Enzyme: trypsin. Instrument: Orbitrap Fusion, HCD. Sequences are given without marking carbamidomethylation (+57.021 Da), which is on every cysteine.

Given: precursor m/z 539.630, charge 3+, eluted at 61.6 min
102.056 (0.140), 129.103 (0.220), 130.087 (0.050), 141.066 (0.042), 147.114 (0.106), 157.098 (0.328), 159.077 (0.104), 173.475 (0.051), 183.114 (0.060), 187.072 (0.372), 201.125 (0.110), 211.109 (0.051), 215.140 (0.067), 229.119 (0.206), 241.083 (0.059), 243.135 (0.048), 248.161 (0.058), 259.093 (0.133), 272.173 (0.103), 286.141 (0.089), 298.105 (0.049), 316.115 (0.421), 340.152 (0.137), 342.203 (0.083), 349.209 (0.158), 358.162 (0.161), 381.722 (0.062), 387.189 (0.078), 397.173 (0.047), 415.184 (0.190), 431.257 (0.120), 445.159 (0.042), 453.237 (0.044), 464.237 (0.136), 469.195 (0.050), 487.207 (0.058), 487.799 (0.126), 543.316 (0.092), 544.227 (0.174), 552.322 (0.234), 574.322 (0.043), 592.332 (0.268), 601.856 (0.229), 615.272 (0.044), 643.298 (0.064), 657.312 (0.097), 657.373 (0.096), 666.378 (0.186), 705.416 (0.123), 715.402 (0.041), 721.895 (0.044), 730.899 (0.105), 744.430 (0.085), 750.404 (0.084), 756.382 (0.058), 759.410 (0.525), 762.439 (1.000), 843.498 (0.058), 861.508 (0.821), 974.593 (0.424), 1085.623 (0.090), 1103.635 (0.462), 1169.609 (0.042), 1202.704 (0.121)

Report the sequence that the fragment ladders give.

The precursor m/z of 539.630 at charge 3+ translates to a neutral mass of 1615.868 Da.

y series, C-terminal end first, starting from the mass of water plus a proton (19.018):
y1 147.114: +128.096 = K
y2 248.161: +101.047 = T
y3 349.209: +101.048 = T
y4 464.237: +115.028 = D
y5 592.332: +128.095 = K
y6 705.416: +113.084 = L/I
y7 762.439: +57.023 = G
y8 861.508: +99.069 = V
y9 974.593: +113.085 = L/I
y10 1103.635: +129.042 = E
y11 1202.704: +99.069 = V
Subtracting the last y ion from MH+: 414.17 = an open gap

b series from the N-terminal end, starting value H+ (1.007):
b 157.098: +156.091 = maybe R, or G + V; order not shown
b 286.141: +129.043 = E
b 415.184: +129.043 = E
b 643.298: +228.114 = maybe D + L/I, or E + V; order not shown
b 756.382: +113.084 = L/I

Result: <156.091>EEVELVGLKDTTK, incomplete where a mass is shown. Leu and Ile weigh the same, so both are written L.

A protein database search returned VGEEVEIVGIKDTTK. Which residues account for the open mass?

Gap 156.091 -> VG (156.090)
Its calculated mass is 1615.867 Da, and the precursor gives 1615.868.

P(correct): 0.99
Identified fragments:
* 762.439 = y7
* 861.508 = y8
* 759.410 = y14++
* 1103.635 = y10
* 974.593 = y9
* 316.115 = internal GEE
* 187.072 = internal GE
* 157.098 = b2
* 592.332 = y5
* 552.322 = y10++
* 601.856 = y11++
* 129.103 = a2
* 229.119 = internal EV
* 415.184 = b4
* 666.378 = y12++
* 358.162 = internal EEV
* 349.209 = y3
* 102.056 = immonium E
* 340.152 = internal EEV-H2O
* 464.237 = y4
* 259.093 = internal EE
* 487.799 = y9++
* 705.416 = y6
* 1202.704 = y11
* 431.257 = y8++
* 201.125 = internal EV-CO
* 147.114 = y1
* 730.899 = y13++
* 159.077 = internal GE-CO
* 657.373 = y12-H2O++
* 543.316 = y10-H2O++
* 1085.623 = y10-H2O
* 286.141 = b3
* 744.430 = y7-H2O
* 750.404 = y14-H2O++
* 342.203 = internal VEI
* 387.189 = a4
* 215.140 = internal EI-CO
* 643.298 = b6
* 381.722 = y7++
* 241.083 = internal EE-H2O
* 756.382 = b7
* 843.498 = y8-H2O
* 487.207 = internal EEVE
* 248.161 = y2
* 211.109 = internal EV-H2O
* 130.087 = y1-NH3
* 298.105 = internal GEE-H2O
* 243.135 = internal EI
* 397.173 = b4-H2O
* 721.895 = y13-H2O++
* 574.322 = y5-H2O